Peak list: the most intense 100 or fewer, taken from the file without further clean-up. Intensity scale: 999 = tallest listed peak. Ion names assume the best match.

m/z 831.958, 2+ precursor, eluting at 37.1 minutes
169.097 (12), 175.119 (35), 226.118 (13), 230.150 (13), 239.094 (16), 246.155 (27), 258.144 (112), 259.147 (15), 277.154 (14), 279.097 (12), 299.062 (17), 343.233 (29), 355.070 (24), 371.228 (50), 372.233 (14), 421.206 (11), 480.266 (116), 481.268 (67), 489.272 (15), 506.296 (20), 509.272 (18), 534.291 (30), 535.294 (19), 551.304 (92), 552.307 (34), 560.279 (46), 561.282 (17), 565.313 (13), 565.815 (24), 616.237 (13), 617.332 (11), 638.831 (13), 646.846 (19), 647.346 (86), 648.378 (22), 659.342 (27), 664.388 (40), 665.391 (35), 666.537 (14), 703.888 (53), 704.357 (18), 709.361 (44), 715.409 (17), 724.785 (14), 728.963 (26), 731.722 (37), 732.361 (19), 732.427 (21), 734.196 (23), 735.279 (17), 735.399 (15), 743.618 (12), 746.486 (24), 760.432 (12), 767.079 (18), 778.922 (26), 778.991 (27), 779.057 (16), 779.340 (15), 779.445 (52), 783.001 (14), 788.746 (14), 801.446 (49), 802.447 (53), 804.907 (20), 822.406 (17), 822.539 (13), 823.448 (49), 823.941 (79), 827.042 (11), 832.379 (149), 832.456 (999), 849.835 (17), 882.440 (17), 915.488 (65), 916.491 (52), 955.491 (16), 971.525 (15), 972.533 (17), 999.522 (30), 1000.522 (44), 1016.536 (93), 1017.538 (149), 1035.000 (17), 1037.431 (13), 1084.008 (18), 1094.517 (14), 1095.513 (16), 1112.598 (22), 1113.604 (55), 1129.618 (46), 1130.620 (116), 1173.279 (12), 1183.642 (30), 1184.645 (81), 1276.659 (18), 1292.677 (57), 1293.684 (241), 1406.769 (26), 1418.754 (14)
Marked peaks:
m/z 175.119: y1 +R
m/z 246.155: y2 +A
m/z 480.266: y4 +PH
m/z 551.304: y5 +A
m/z 664.388: y6 +I
m/z 801.446: y7 +H
m/z 915.488: y8 +N
m/z 1016.536: y9 +T
m/z 1129.618: y10 +L
m/z 565.313: y10++
m/z 1292.677: y11 +Y
m/z 646.846: y11++
m/z 258.144: b3 +SGL
m/z 371.228: b4 +I
m/z 534.291: b5 +Y
m/z 999.522: b9
m/z 1112.598: b10 +I
m/z 1183.642: b11 +A
m/z 230.150: a3
m/z 343.233: a4
m/z 506.296: a5
m/z 971.525: a9
m/z 823.448: precursor-NH3++
m/z 259.147: b3 iso1
m/z 372.233: b4 iso1
m/z 481.268: y4 iso1
m/z 535.294: b5 iso1
m/z 552.307: y5 iso1
m/z 665.391: y6 iso1
m/z 916.491: y8 iso1
m/z 972.533: a9 iso1
Peptide: SGLIYLTNHIAPHAR 0.99
From protein: DNA-binding protein Ikaros (IKZF1, Q13422) | Protein positions: 409-423 | Protein's organism: Homo sapiens | Precursor neutral mass: 1661.901 Da

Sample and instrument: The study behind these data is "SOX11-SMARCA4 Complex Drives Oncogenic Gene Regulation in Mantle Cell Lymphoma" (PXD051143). Sample organism: Homo sapiens. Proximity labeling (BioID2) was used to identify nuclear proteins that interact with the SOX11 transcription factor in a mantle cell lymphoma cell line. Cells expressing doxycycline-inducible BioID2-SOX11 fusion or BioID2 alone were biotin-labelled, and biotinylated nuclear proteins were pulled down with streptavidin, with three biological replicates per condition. Conditions of this sample: strain: JVM2; material: nuclear protein extract; genotype: BioID2-SOX11 fusion; treatment: doxycycline 0.1 ug/mL and biotin 50 uM; time: 24 h; extract: streptavidin pull-down of biotinylated proteins. The digest was prepared with trypsin. The mass spectrometer used was Orbitrap Fusion Lumos, with HCD as the fragmentation method.